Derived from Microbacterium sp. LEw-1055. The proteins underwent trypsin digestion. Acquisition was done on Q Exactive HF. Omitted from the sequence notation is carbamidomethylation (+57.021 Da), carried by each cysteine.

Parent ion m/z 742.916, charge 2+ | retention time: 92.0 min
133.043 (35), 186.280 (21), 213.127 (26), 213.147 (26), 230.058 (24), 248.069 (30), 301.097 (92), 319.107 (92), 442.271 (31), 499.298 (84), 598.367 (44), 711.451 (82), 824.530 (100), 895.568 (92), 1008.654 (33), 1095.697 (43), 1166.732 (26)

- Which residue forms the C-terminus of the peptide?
  Arginine (R)

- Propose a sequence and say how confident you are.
  1. CSAASLAILVGPVAR	almost certain, 99%

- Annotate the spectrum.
  442.27 y4
499.30 y5
598.37 y6
711.45 y7
824.53 y8
895.57 y9
1008.65 y10
1095.70 y11
1166.73 y12
248.07 b2
319.11 b3
230.06 b2-18
301.10 b3-18
133.04 a1

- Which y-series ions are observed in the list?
  y4, y5, y6, y7, y8, y9, y10, y11 and y12.

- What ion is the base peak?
  Peak at m/z 824.530, assigned y8: the last 8 residues (ILVGPVAR), charge 1+.